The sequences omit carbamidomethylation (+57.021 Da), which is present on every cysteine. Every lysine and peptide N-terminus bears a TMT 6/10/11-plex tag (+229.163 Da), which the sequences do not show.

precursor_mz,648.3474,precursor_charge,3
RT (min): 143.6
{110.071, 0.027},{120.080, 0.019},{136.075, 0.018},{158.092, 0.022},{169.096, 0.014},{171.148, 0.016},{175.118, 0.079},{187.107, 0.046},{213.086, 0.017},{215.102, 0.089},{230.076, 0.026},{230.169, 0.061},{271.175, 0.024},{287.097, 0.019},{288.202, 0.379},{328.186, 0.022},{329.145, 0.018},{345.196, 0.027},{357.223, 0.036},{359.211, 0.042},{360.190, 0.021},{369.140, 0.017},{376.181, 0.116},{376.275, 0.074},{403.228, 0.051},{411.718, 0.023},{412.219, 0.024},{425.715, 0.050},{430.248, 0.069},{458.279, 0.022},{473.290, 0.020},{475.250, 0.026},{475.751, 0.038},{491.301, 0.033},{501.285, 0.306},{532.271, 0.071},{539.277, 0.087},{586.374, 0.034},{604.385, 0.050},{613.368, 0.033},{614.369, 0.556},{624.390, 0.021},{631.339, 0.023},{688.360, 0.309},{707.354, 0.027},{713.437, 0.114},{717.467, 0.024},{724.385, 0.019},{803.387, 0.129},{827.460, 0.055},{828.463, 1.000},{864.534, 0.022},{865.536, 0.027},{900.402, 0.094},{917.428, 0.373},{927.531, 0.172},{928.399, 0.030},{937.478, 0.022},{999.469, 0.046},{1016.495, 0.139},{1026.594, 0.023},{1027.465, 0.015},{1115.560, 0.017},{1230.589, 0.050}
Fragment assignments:
mz,ion
158.092,y1-NH3
175.118,y1
187.107,int. VD-CO
215.102,int. VD
230.076,int. ND
230.169,cleaved tag
271.175,y2-NH3
287.097,int. NDG
288.202,y2
328.186,int. LVD
329.145,int. VND
359.211,b1
403.228,y3
430.248,b2
473.290,a3
501.285,b3
532.271,y4
586.374,a4
614.369,b4
631.339,y5
688.360,y6
713.437,b5
803.387,y7
828.463,b6
900.402,y8-NH3
917.428,y8
927.531,b7
999.469,y9-NH3
1016.495,y9
1026.594,b8
1115.560,y10
1230.589,y11
Sequence: EAALVDVVNDGVEDLR (99%)
Formula: C80[13C]4H140N21[15N]O30 | Monoisotopic mass: 1942.0210 Da | Mass error: -0.3 ppm | Intensity explained: 81% | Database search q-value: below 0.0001 | Taxon: Felis catus

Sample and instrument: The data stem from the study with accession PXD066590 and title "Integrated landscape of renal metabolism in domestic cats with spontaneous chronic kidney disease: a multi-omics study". Sample origin: Felis catus. The sample: material: kidney cortex. Digestion of the proteins employed trypsin. MS/MS acquired on Orbitrap Fusion Lumos.